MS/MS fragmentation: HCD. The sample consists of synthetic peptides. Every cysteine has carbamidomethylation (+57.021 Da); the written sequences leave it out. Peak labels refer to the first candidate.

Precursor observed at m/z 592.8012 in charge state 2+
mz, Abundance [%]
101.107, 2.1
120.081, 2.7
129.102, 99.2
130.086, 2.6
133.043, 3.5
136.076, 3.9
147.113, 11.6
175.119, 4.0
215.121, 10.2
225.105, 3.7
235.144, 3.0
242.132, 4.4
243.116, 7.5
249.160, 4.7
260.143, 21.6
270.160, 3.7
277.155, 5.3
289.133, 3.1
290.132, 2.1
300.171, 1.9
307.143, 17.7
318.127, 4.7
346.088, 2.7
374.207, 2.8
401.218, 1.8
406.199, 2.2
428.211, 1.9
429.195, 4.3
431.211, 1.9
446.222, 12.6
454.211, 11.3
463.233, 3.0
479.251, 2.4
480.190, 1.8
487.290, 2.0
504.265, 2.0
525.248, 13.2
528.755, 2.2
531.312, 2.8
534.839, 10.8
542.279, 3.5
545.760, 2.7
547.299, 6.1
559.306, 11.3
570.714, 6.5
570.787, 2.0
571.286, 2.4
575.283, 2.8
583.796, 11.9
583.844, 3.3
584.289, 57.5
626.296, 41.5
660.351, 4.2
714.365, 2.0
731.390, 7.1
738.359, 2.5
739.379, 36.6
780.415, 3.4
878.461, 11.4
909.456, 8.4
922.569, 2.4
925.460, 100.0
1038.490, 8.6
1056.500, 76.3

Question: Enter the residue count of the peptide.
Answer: A total of 9 residues.

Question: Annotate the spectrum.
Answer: y1 +K = 147.113; y2 +C = 307.143; y3 +F = 454.211; y4 +A = 525.248; y5 +T = 626.296; y6 +I = 739.379; y7 +W = 925.460; y7++ = 463.233; y8 +M = 1056.500; y8++ = 528.755; b2 +KM = 260.143; b3 +W = 446.222; b4 +I = 559.306; b5 +T = 660.351; b6 +A = 731.390; b7 +F = 878.461; b8 +C = 1038.490; y1-H2O = 129.102; y1-NH3 = 130.086; y2-H2O = 289.133; b2-H2O = 242.132; b2-NH3 = 243.116; b3-H2O = 428.211; b3-NH3 = 429.195; b4-NH3 = 542.279; b6-NH3 = 714.365; a1 = 101.107; a4 = 531.312; parent-H2O++ = 583.796; parent-NH3++ = 584.289; int. MW-CO = 290.132; int. WI = 300.171; int. MW = 318.127; int. WIT = 401.218; int. MWI = 431.211; int. TAFC = 480.190; F immonium = 120.081; C(cam) immonium = 133.043

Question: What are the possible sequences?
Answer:
- KMWITAFCK (confident, 99%)

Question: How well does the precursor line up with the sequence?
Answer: The mass error is -0.3 ppm, as the calculated m/z is 592.8014.

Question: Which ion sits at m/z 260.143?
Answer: Assignment for m/z 260.143: b2, i.e. the first 2 residues (KM), charge 1+.